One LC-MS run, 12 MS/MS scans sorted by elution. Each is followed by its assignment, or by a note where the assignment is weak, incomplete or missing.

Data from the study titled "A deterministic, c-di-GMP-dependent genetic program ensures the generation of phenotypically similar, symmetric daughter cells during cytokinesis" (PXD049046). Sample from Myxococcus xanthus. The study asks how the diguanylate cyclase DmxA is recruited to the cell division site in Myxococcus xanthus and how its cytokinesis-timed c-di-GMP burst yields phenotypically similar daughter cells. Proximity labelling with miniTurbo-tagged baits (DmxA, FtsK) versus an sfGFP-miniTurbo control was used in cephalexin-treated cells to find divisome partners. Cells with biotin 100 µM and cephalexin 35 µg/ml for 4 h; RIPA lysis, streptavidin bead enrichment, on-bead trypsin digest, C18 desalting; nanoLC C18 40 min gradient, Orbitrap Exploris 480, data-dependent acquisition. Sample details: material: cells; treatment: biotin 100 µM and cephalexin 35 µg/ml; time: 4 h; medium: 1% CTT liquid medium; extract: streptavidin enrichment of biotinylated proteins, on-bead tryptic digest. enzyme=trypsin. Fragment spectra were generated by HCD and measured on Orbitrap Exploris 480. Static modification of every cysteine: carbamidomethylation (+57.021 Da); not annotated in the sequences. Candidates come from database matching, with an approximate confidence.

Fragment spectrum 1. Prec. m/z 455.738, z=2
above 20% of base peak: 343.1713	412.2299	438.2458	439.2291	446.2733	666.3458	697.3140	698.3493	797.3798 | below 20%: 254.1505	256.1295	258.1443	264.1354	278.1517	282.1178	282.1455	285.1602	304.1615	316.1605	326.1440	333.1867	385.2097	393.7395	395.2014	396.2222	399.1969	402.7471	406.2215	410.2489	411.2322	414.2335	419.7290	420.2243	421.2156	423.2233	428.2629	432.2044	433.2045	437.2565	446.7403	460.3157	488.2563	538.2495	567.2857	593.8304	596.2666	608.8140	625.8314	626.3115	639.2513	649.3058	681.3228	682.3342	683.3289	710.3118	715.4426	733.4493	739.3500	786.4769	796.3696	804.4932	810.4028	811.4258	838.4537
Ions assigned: 423.2233 (y3 +FEK), 538.2495 (y4 +D), 666.3458 (y5 +K), 797.3798 (y6 +M), 399.1969 (y6^2+), 488.2563 (b4), 258.1443 (y2-18)
Sequence: LMKDFEK 70%; or VITYEER via the M+1 peak 5%

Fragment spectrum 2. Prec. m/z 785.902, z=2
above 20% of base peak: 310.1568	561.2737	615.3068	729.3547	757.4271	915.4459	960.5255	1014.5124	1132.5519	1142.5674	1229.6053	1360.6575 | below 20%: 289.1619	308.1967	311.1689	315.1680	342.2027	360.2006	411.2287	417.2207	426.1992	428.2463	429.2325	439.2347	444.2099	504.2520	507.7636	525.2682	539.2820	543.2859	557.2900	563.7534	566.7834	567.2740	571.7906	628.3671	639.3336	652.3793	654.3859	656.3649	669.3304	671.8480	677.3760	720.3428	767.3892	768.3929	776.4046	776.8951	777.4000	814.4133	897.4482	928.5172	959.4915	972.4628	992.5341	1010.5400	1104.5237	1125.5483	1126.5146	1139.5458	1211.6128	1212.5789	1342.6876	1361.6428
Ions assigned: 289.1619 (y3 +GGR), 360.2006 (y4 +A), 417.2207 (y5 +G), 504.2520 (y6 +S), 561.2737 (y7 +G), 915.4459 (y8 +K[Biotin]), 1014.5124 (y9 +V), 507.7636 (y9^2+), 1142.5674 (y10 +Q), 571.7906 (y10^2+), 1229.6053 (y11 +S), 615.3068 (y11^2+), 1342.6876 (y12 +I), 671.8480 (y12^2+), 729.3547 (y13^2+ +D), 342.2027 (b3 +LDI), 429.2325 (b4 +S), 557.2900 (b5 +Q), 656.3649 (b6 +V), 1010.5400 (b7 +K[Biotin]), 1211.6128 (b10 +GSG), 1125.5483 (y10-17), 1212.5789 (y11-17), 539.2820 (b5-18), 639.3336 (b6-17), 628.3671 (a6), 776.8951 (precursor-18^2+), 315.1680 (internal SQV), 444.2099 (internal DISQ), 777.4000 (precursor-18^2+ M+1)
Sequence: LDISQVK[Biotin]GSGAGGR 90%
Bonds covered: 11 of 13; Source protein: Dihydrolipoyllysine-residue succinyltransferase component of 2-oxoglutarate dehydrogenase complex (sucB, Q1CZK2)

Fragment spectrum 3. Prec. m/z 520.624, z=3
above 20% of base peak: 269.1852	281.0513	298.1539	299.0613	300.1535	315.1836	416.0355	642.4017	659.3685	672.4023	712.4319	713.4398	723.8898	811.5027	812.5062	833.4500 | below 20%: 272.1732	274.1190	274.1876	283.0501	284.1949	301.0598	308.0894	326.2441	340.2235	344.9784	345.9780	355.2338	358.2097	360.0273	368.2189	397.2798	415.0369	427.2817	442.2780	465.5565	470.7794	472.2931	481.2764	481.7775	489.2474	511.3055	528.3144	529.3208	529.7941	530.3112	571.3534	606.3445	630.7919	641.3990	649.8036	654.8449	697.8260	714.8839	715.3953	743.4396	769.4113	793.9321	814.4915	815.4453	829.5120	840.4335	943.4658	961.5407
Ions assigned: 833.4500 (y8), 961.5407 (y9 +K), 481.2764 (y9^2+), 659.3685 (y12^2+ +GLW), 723.8898 (y13^2+ +E), 300.1535 (b3 +LEG), 714.8839 (y13-18^2+), 481.7775 (y9^2+ M+1)
Sequence: LEGLWKPYQGGALK 80%

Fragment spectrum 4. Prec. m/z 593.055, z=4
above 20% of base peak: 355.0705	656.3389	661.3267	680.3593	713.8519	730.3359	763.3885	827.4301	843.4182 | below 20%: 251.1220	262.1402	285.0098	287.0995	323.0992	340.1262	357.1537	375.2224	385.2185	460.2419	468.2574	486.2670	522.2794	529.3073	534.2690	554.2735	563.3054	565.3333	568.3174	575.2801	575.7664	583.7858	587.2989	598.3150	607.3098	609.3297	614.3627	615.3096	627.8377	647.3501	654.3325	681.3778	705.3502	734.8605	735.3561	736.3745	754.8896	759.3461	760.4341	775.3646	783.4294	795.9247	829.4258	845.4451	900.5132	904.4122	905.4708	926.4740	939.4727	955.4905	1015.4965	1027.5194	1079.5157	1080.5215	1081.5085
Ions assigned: 607.3098 (y5), 926.4740 (y7 +YR), 1027.5194 (y8 +T), 656.3389 (y11^2+ +GNL), 713.8519 (y12^2+ +D), 763.3885 (y13^2+ +V), 385.2185 (b3 +RDI), 486.2670 (b4 +T), 615.3096 (b5 +E), 730.3359 (b6 +D), 843.4182 (b7 +L), 468.2574 (b4-18), 287.0995 (internal DGN)
Sequence: RDITEDLVDGNLTYRPFSEK via the M+1 peak 90%
Bonds covered: 10 of 19

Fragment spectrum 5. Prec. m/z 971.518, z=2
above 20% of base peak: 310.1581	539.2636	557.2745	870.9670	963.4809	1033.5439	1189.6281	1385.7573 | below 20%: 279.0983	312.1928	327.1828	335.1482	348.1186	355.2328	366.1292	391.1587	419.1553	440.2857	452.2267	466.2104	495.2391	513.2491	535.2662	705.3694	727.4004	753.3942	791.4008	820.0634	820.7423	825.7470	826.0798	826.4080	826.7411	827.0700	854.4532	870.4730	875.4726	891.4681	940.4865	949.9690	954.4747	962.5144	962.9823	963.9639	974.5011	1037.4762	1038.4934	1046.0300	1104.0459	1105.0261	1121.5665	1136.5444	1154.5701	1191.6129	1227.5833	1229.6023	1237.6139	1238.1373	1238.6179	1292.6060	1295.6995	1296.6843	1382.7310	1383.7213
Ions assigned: 335.1482 (y2 +CR), 535.2662 (y4 +SI), 705.3694 (y6 +GL), 875.4726 (y8 +GL), 1033.5439 (y10 +GT), 1189.6281 (y12 +GV), 1385.7573 (y14 +PV), 870.4730 (y15^2+ +K[Biotin]), 557.2745 (b3 +TTK[Biotin]), 753.3942 (b5 +PV), 539.2636 (b3-18), 891.4681 (b7-18), 962.5144 (precursor-18^2+), 870.9670 (y15^2+ M+1)
Sequence: TTK[Biotin]PVGVGTGLGLSICR 90%
Bonds covered: 8 of 16

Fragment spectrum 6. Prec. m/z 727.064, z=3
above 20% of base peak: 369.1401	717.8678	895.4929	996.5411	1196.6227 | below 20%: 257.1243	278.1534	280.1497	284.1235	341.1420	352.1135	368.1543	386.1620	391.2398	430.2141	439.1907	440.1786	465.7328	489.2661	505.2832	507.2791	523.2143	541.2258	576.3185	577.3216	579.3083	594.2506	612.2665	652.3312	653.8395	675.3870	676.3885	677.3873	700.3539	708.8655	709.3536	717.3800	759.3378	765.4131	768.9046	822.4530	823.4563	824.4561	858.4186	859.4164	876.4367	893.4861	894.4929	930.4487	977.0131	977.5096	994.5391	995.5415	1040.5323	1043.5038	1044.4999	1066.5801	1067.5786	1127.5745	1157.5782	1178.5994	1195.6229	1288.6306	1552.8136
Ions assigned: 489.2661 (y4), 652.3312 (y5 +Y), 765.4131 (y6 +L), 893.4861 (y7 +Q), 1040.5323 (y8 +F), 1127.5745 (y9 +S), 1552.8136 (y14), 977.0131 (y18^2+), 876.4367 (y7-17), 977.5096 (y18^2+ M+1)
Sequence: LLGNTKPGASLSFQLYQDVK 90%
Bonds covered: 8 of 19

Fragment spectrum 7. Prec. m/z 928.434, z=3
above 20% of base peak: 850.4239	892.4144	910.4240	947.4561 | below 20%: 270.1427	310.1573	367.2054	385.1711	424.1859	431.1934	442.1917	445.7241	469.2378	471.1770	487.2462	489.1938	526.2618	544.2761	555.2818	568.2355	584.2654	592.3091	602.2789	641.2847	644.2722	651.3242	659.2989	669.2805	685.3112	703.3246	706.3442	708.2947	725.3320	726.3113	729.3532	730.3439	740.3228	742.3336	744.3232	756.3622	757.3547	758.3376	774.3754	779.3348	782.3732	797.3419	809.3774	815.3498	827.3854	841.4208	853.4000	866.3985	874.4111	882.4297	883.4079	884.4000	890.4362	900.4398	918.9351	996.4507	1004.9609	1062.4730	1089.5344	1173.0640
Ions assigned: 592.3091 (y5), 706.3442 (y6 +N), 890.4362 (y8 +PS), 445.7241 (y8^2+), 947.4561 (y9 +G), 651.3242 (y10^2+ +K[Biotin]), 1004.9609 (y16^2+), 774.3754 (b7), 1089.5344 (b10 +PAF), 996.4507 (y16-17^2+), 644.2722 (b6-17), 756.3622 (b7-18), 757.3547 (b7-17), 431.1934 (internal PAFD), 708.2947 (internal PAFDYN)
Sequence: FGVQDNLPAFDYNK[Biotin]GPSNPQGYK via the M+1 peak 40%

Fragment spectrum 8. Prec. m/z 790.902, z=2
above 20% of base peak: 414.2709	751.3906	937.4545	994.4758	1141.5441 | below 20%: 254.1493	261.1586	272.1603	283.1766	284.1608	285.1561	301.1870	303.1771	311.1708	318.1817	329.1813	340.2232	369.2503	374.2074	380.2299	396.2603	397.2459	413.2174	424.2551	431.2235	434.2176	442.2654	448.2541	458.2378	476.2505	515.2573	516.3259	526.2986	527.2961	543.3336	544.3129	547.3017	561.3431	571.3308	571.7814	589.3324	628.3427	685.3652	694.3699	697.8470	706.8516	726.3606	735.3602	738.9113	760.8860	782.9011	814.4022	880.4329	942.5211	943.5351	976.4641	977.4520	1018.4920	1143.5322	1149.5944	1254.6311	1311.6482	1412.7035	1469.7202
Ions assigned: -
Sequence: unknown

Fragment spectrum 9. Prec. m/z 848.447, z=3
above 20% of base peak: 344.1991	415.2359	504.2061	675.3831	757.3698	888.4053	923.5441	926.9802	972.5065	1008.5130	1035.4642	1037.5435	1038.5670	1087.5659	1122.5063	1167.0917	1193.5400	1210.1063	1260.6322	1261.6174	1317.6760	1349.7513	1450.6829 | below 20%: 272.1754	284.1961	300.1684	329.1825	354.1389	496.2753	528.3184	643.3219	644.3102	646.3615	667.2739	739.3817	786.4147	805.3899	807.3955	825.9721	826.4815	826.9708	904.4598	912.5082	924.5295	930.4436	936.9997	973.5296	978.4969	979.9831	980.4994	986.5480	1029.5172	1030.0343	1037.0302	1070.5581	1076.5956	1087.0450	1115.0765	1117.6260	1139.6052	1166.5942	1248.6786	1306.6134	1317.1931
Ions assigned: 923.5441 (y8), 1038.5670 (y9 +N[Deamidated]), 1139.6052 (y10 +T), 1349.7513 (y12 +PL), 675.3831 (y12^2+), 926.9802 (y17^2+), 1008.5130 (y18^2+ +Y), 344.1991 (b3 +MLV), 415.2359 (b4 +A), 528.3184 (b5 +I), 284.1961 (internal LVA), 504.2061 (internal PGSFD)
Sequence: MLVAIYPGSFDPLTN[Deamidated]GHLSLIQR 90%
Bonds covered: 8 of 22; Source protein: Phosphopantetheine adenylyltransferase (coaD, A0AAE6KSN2)

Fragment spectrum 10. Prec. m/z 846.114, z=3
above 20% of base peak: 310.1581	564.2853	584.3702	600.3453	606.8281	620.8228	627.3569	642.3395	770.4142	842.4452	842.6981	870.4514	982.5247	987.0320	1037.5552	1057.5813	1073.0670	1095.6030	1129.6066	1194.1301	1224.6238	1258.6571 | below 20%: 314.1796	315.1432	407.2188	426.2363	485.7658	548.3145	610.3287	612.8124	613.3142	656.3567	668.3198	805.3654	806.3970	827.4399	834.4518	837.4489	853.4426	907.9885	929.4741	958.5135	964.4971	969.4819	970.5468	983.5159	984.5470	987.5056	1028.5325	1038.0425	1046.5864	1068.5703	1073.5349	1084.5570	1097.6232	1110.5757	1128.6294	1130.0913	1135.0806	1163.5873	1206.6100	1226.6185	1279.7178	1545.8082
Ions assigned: 627.3569 (y5), 314.1796 (y5^2+), 407.2188 (y6^2+ +W), 1224.6238 (y8 +K[Biotin]G), 612.8124 (y8^2+), 315.1432 (b2 +WQ), 870.4514 (b7), 983.5159 (b8 +L), 1084.5570 (b9 +T), 610.3287 (b5-18), 853.4426 (b14-17^2+), 842.4452 (a7), 613.3142 (y8^2+ M+1)
Sequence: WQTVLQNLTGAVK[Biotin]GWPQNIR via the M+1 peak 40%

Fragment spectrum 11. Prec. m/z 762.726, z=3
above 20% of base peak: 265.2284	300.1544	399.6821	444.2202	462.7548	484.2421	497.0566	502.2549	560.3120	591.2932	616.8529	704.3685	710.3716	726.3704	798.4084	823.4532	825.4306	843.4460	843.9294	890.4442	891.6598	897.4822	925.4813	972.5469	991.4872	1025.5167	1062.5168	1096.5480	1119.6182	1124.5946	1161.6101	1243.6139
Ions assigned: 444.2202 (y4), 591.2932 (y5 +F), 704.3685 (y6 +L), 890.4442 (y8 +EG), 991.4872 (y9 +T), 1062.5168 (y10 +A), 1161.6101 (y11 +V), 300.1544 (b3 +EGI), 484.2421 (b5 +PS), 1025.5167 (b10), 1124.5946 (b11 +V), 1243.6139 (y12-17)
Sequence: EGIPSEAELVVVATEGLFPDGR via the M+1 peak 90%
Bonds covered: 10 of 21; Source protein: Polyketide synthase type I (MXAN_3462, Q1D6R4)

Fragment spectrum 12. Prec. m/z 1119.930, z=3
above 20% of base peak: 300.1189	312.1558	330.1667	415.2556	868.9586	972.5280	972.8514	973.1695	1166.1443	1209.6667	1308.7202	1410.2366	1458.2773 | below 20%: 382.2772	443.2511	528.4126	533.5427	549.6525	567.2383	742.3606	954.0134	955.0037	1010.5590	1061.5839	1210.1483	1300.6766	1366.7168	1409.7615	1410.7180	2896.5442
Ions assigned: 868.9586 (y15^2+), 954.0134 (y17^2+ +GL), 1010.5590 (y18^2+ +L), 1166.1443 (y21^2+ +PLT), 1209.6667 (y22^2+ +S), 1308.7202 (y24^2+ +PT), 1409.7615 (y26^2+ +SD), 1458.2773 (y27^2+ +P), 330.1667 (b3 +LTD), 443.2511 (b4 +L), 742.3606 (b7 +PSD), 312.1558 (b3-18), 415.2556 (a4), 300.1189 (internal PSD)
Sequence: LTDLPSDPTSPLTLGLPGFVFEDLYRPAGLR 90%
Bonds covered: 9 of 30; Source protein: FAD-binding FR-type domain-containing protein (MXAN_5336, Q1D1I7)